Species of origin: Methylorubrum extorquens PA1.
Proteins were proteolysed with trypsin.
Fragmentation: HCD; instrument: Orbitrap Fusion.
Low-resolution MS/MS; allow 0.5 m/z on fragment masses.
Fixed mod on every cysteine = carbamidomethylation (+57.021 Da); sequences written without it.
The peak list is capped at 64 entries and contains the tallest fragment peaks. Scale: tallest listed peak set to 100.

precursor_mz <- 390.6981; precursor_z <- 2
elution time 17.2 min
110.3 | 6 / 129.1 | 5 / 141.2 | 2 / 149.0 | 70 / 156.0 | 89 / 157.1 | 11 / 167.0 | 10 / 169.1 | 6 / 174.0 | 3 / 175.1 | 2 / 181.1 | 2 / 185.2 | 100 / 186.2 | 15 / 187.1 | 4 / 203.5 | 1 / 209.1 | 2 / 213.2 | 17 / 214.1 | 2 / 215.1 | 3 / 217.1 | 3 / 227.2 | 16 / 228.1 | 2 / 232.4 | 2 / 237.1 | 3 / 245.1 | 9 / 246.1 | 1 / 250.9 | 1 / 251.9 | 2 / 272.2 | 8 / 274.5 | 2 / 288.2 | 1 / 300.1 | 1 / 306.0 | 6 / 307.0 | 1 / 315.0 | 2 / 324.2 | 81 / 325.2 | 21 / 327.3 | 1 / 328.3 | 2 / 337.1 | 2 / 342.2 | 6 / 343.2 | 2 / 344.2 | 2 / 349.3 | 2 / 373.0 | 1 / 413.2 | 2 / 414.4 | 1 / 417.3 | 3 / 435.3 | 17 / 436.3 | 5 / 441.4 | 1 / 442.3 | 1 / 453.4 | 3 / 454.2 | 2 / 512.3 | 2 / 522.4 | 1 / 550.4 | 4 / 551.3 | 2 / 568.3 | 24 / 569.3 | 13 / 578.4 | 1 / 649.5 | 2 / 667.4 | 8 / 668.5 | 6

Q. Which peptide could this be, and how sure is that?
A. IVDEPAH, firm

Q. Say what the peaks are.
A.
185.2 → a2
156.0 → y1
324.2 → y3
568.3 → y5
435.3 → y4-H2O
213.2 → b2
227.2 → y2
667.4 → y6
436.3 → y4-H2O iso1
453.4 → y4
209.1 → y2-H2O
328.3 → b3